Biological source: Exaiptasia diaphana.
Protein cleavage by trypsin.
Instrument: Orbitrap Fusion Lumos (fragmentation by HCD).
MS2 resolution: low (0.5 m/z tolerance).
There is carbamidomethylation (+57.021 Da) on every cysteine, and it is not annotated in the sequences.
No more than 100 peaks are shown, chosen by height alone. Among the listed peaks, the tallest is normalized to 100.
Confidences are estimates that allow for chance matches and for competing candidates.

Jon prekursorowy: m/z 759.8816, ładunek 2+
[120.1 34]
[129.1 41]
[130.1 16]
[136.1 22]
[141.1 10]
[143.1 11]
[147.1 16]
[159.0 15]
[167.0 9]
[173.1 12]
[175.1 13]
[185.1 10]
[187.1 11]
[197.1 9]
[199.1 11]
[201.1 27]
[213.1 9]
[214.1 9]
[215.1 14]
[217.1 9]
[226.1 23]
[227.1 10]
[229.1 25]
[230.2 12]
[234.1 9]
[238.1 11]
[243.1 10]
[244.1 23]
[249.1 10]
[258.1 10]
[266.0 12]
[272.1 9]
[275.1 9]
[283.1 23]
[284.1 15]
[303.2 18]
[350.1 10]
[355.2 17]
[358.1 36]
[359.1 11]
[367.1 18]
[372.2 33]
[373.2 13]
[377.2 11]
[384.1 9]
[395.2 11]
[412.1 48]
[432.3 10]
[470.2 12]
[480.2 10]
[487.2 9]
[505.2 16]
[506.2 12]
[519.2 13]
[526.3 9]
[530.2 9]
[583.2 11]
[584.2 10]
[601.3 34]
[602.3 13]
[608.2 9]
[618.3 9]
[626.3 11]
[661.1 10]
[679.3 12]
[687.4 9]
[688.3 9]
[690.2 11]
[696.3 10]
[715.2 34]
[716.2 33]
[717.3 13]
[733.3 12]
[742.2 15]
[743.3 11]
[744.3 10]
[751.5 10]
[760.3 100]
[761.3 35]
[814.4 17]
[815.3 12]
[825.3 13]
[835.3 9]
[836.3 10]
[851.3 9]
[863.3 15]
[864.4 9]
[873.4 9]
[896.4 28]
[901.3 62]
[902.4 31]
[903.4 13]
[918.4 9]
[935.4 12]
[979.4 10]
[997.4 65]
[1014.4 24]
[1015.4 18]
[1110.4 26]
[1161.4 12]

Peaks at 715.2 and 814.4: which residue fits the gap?
Taking the difference yields 99.2, in agreement with valine (V), residue mass 99.1.

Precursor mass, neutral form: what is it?
Neutral mass: 1517.749 Da; formula: (m/z − 1.00728) × 2.

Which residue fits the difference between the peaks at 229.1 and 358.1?
The spacing comes out at 129.0. That corresponds to glutamate (E), residue mass 129.0.

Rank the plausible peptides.
DLEFISVNPSNQR
Conf.: 99%

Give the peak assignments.
ion	m/z
y1 +R	175.1
y2 +Q	303.2
y5 +PSN	601.3
y6 +N	715.2
y7 +V	814.4
y8 +S	901.3
y9 +I	1014.4
y10 +F	1161.4
b2 +DL	229.1
b3 +E	358.1
b4 +F	505.2
b5 +I	618.3
b8 +SVN	918.4
b6-18	687.4
a2	201.1
b4-18 or y4-17	487.2
b9-18 or y9-17	997.4
F immonium	120.1
b3 iso1	359.1
y5 iso1	602.3
y7 iso1	815.3
y8 iso1	902.4

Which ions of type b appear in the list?
b2, b3, b4, b5 and b8.

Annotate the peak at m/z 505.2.
Assignment for m/z 505.2: b4, i.e. the first 4 residues (DLEF), charge 1+.